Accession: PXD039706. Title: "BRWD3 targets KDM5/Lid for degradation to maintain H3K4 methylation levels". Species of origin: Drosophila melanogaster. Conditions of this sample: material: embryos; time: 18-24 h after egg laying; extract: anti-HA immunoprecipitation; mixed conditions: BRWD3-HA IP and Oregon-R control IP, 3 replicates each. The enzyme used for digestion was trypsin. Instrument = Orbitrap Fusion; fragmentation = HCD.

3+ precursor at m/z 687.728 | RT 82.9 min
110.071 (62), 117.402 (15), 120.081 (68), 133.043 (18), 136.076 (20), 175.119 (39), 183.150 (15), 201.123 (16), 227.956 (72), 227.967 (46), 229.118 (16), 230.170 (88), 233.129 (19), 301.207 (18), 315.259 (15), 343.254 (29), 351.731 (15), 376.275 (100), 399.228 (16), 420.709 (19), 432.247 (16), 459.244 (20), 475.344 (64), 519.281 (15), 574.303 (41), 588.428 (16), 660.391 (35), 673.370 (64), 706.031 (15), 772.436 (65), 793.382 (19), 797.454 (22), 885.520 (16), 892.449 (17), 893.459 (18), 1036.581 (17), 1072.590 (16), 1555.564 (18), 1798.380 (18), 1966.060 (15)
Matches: {"(tmt)-QSEVVIDAC(cam)ELLVK(tmt)": "99%"}
PTMs: a TMT 6/10/11-plex tag on the N-terminus, carbamidomethylation on C9 and a TMT 6/10/11-plex tag on K14
Monoisotopic mass: 2060.1593 Da
Explained intensity: 38%
Cleavages seen: 7 of 13
From protein: E3 SUMO-protein ligase RanBP2 (Nup358, A0A0B4K7J2)
Protein positions: 94-107
Protein's organism: Drosophila melanogaster
Peak labels:
- Imm-C(cam), 133.043
- whole tag, 230.170
- y1, 376.275
- y2, 475.344
- b3, 574.303
- y3, 588.428
- b4, 673.370
- b5, 772.436
- b6, 885.520